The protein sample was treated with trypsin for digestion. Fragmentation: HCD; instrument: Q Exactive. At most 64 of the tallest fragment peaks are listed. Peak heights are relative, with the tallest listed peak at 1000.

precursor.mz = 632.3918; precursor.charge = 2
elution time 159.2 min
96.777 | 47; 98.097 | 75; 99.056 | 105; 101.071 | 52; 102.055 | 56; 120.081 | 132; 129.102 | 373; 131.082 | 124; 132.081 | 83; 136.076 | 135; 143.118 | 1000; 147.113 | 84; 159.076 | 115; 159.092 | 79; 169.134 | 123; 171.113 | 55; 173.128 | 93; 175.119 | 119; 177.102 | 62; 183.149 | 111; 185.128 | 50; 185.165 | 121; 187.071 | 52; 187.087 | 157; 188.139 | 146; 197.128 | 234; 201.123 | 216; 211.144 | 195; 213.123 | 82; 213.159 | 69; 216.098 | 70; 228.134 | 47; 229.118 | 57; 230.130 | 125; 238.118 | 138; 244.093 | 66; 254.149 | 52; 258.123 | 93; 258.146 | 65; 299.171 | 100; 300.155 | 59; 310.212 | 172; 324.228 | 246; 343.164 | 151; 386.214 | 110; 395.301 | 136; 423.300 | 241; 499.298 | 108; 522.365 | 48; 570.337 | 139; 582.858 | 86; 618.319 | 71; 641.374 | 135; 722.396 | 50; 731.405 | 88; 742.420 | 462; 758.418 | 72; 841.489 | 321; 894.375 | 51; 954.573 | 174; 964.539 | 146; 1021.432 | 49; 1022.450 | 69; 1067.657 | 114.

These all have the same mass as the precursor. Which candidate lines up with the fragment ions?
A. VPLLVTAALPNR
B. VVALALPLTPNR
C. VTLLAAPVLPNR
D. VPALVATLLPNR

Option A.

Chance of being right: 99%
Fragment assignments:
  169.134 a2
  175.119 y1
  197.128 b2
  310.212 b3
  324.228 internal PLL
  386.214 y3
  395.301 a4
  423.300 b4
  499.298 y4
  522.365 b5
  570.337 y5
  582.858 y11++
  641.374 y6
  742.420 y7
  841.489 y8
  954.573 y9
  1067.657 y10